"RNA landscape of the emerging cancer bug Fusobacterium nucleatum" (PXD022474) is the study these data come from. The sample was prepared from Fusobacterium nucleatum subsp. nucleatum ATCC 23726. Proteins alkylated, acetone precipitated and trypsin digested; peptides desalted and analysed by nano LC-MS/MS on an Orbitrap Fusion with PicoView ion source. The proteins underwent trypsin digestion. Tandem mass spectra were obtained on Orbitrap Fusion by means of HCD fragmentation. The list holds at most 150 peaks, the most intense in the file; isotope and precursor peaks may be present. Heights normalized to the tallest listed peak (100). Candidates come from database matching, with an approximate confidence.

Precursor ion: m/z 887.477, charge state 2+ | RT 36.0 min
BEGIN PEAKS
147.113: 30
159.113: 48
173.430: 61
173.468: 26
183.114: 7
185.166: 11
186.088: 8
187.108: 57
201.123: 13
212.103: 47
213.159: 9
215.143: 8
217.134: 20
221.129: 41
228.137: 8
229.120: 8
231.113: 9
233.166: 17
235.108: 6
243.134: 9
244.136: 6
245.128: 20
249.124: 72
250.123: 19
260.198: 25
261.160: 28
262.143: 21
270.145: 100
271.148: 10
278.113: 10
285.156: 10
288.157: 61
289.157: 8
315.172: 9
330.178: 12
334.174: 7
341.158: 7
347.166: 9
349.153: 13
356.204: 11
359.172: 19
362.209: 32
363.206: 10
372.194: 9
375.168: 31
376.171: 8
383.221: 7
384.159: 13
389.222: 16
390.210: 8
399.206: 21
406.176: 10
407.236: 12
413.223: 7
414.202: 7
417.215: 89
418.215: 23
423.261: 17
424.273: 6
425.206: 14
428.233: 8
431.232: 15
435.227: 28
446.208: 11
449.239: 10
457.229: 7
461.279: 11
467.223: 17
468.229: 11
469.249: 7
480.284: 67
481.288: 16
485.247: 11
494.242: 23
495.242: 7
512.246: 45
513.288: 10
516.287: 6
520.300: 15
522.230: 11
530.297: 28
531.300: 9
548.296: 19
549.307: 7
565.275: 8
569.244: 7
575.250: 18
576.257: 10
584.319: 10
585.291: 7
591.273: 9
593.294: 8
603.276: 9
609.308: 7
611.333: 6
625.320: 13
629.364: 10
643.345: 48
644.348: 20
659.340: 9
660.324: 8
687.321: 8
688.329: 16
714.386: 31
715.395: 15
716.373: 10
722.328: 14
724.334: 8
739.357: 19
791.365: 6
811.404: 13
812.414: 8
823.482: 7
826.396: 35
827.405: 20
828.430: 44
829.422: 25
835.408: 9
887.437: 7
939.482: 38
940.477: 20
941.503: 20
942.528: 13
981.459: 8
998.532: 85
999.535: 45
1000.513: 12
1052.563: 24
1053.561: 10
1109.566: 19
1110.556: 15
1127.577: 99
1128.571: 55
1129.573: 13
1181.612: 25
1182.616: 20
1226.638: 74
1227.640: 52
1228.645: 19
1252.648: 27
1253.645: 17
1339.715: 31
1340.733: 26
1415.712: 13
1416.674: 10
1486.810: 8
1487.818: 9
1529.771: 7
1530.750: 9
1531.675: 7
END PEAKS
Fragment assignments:
- b3-H2O, 270.145
- y10, 1127.577
- b4-H2O, 417.215
- y9, 998.532
- y11, 1226.638
- int. TF, 249.124
- y4, 480.284
- b3, 288.157
- b2, 187.108
- y10 M+1, 1128.571
- y11 M+1, 1227.640
- a2, 159.113
- y5, 643.345
- y9 M+1, 999.535
- y7, 828.430
- int. TF-CO, 221.129
- int. TFL, 362.209
- y6, 714.386
- y12, 1339.715
- y1, 147.113
- int. FL, 261.160
- b5-H2O, 530.297
- b4, 435.227
- y2, 260.198
- b4-H2O M+1, 418.215
- y8, 941.503
- y5 M+1, 644.348
- y11 M+2, 1228.645
- y10-H2O, 1109.566
- y3, 423.261
- int. FL-CO, 233.166
- y4 M+1, 481.288
- y6 M+1, 715.395
- y10-NH3, 1110.556
- y10 M+2, 1129.573
- int. YGY, 384.159
- int. VT, 201.123
- int. NAY, 349.153
- y7-NH3, 811.404
- int. LV-CO, 185.166
- int. VTFL, 461.279
- int. GIN, 285.156
- b6-H2O, 629.364
- int. NAYG, 406.176
- b3-H2O M+1, 271.148
- int. TF-H2O, 231.113
- b5-H2O M+1, 531.300
- int. LV, 213.159
- y13 M+1, 1487.818
- b3 M+1, 289.157
- y13, 1486.810
- int. NA, 186.088
- y7-NH3 M+1, 812.414
- int. IN, 228.137
- int. VE, 229.120
- int. EGIN, 414.202
- int. GYL, 334.174
- int. VT-H2O, 183.114
- int. AY, 235.108
Top candidate: SVTFLVEGINAYGYLK [almost certain, 99%]
Mods: none | Molecular formula: C84H128N18O24 | Share of listed intensity explained: 56% | Bond coverage: 14 of 15 | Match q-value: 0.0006 | From protein: Peptide chain release factor 2 (prfB, D5RCA2) | Position in protein: 118-133 | Measured neutral mass: 1772.939 Da
Apparently also in the isolation window: FPNYAEILSNISYDK (2+), giving b2 245.128, y2 262.143, b3 359.172, y3 425.206, y5 625.320, y7 826.396, y8 939.482, y9 1052.563, y10 1181.612, y11 1252.648, y12 1415.712